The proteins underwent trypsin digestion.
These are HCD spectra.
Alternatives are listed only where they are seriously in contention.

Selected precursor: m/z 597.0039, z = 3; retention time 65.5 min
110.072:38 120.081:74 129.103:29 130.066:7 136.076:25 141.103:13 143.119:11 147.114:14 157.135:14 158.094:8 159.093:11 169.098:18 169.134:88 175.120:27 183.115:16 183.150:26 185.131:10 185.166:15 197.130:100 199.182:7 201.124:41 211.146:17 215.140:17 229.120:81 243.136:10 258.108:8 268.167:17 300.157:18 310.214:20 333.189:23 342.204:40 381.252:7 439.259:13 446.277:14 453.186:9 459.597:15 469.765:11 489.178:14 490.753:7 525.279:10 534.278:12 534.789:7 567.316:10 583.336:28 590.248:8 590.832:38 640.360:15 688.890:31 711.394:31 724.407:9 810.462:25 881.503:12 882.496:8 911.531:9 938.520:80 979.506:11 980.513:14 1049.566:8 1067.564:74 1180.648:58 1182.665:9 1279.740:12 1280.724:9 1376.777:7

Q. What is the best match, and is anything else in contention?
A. IDIAPVIEGAVQHIASR
P(correct): 99%

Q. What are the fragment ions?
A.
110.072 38 imm. H
120.081 74 none
129.103 29 none
130.066 7 none
136.076 25 none
141.103 13 int. AP-CO
143.119 11 none
147.114 14 none
157.135 14 int. IA-CO
158.094 8 y1-NH3
159.093 11 none
169.098 18 int. AP
169.134 88 int. PV-CO
175.120 27 y1
183.115 16 none
183.150 26 none
185.131 10 int. IA
185.166 15 none
197.130 100 int. PV
199.182 7 none
201.124 41 a2
211.146 17 none
215.140 17 int. IE-CO
229.120 81 b2
243.136 10 int. IE
258.108 8 int. EGA
268.167 17 int. APV
300.157 18 int. DIA
310.214 20 int. PVI
333.189 23 y3
342.204 40 b3
381.252 7 int. IAPV
439.259 13 int. PVIE
446.277 14 y4
453.186 9 none
459.597 15 none
469.765 11 y9++
489.178 14 none
490.753 7 none
525.279 10 y10-H2O++
534.278 12 none
534.789 7 none
567.316 10 int. PVIEGA
583.336 28 y5
590.248 8 none
590.832 38 y11++
640.360 15 y12++
688.890 31 y13++
711.394 31 y6
724.407 9 y14++
810.462 25 y7
881.503 12 y8
882.496 8 none
911.531 9 none
938.520 80 y9
979.506 11 none
980.513 14 none
1049.566 8 none
1067.564 74 y10
1180.648 58 y11
1182.665 9 none
1279.740 12 none
1280.724 9 none
1376.777 7 y13